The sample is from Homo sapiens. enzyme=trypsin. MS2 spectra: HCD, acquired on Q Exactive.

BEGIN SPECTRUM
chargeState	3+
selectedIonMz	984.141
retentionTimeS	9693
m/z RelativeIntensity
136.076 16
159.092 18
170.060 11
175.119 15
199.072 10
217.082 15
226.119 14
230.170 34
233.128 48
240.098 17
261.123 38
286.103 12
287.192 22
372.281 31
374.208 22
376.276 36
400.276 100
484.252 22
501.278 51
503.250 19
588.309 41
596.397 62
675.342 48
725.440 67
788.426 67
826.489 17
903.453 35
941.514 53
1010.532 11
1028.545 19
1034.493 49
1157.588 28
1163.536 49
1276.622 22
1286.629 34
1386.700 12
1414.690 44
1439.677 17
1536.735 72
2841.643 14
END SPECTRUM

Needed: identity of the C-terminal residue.
R = arginine.

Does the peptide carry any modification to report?
Yes, namely a TMT 6/10/11-plex tag on the N-terminus.

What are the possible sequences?
[TMT6plex]-GIPVETDSEEQPYLEMDLSSPQTR
Probability: 99%
Alternative assignments: nothing close

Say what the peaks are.
immonium Y = 136.076, y1 = 175.119, internal TD-H2O = 199.072, internal TD = 217.082, internal QP = 226.119, tag ion = 230.170, internal PY-CO = 233.128, internal PY = 261.123, b1 = 287.192, a2 = 372.281, internal PYL = 374.208, b2 = 400.276, y4-NH3 = 484.252, y4 = 501.278, internal PYLE = 503.250, y5 = 588.309, b4 = 596.397, y6 = 675.342, b5 = 725.440, y7 = 788.426, b6 = 826.489, y8 = 903.453, b7 = 941.514, b8-H2O = 1010.532, b8 = 1028.545, y9 = 1034.493, b9 = 1157.588, y10 = 1163.536, y11 = 1276.622, b10 = 1286.629, a11 = 1386.700, b11 = 1414.690, y12 = 1439.677, y13 = 1536.735

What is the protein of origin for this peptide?
Caspase-8 (CASP8, Q14790), residues 368 to 391.

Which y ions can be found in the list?
y1, y4, y5, y6, y7, y8, y9, y10, y11, y12 and y13.

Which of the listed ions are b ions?
b1, b2, b4, b5, b6, b7, b8, b9, b10 and b11.